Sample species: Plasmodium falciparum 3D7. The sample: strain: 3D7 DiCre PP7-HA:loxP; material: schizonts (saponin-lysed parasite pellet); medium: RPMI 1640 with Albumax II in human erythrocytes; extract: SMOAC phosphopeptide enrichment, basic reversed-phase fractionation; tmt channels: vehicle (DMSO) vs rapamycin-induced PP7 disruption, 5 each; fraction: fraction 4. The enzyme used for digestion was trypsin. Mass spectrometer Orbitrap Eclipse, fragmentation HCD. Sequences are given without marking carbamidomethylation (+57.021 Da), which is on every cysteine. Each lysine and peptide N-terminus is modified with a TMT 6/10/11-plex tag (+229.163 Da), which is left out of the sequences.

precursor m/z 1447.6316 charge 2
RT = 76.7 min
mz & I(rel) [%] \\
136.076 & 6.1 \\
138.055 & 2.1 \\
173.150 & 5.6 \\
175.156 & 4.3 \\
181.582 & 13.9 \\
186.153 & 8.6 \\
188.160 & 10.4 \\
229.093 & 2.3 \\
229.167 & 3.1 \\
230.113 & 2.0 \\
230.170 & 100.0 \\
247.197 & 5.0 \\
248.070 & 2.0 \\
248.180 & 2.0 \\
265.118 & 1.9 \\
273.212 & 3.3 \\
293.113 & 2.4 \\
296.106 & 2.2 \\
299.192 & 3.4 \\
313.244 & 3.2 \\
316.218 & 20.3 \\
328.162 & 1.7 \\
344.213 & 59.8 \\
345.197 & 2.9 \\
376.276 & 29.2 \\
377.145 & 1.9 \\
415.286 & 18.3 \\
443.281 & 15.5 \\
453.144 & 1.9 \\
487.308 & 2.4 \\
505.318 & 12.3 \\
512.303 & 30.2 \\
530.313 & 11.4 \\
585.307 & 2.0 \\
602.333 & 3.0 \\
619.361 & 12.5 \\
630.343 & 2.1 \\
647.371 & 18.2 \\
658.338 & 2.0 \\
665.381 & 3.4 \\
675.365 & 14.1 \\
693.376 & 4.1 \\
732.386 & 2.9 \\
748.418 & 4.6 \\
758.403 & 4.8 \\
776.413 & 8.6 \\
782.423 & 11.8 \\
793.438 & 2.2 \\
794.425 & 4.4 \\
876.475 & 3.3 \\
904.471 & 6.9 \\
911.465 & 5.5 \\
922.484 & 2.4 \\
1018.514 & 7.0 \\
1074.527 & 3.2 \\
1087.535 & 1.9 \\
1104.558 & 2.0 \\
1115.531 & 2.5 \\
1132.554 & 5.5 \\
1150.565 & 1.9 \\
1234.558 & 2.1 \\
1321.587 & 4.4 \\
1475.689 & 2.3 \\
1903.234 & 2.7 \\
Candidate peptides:
#1 NVSYT[+79.9663]QNNVEDSCYEYNEK (fair, 75%)
#2 NVSYTQNNVEDS[+79.9663]CYEYNEK (speculative, 20%)
The site of the modification is ambiguous.
From protein: LisH domain-containing protein, putative (PF3D7_1303400, Q8IET1); Protein's organism: Plasmodium falciparum
Interpreted peaks, assuming the first: 376.28 y1 | 505.32 y2 | 619.36 y3 | 782.42 y4 | 911.47 y5 | 1074.53 y6 | 1234.56 y7 | 1321.59 y8 | 344.21 b1 | 443.28 b2 | 530.31 b3 | 693.38 b4 | 487.31 y2-H2O | 602.33 y3-NH3 | 512.30 b3-H2O | 675.37 b4-H2O | 776.41 b5-H3PO4 | 904.47 b6-H3PO4 | 1018.51 b7-H3PO4 | 1132.55 b8-H3PO4 | 1475.69 b11-H3PO4 | 316.22 a1 | 415.29 a2 | 665.38 a4 | 229.09 int. NN | 248.07 int. SC | 265.12 int. YE-CO | 293.11 int. YE | 328.16 int. NNV | 453.14 int. CYE | 136.08 Y immonium | 230.17 whole tag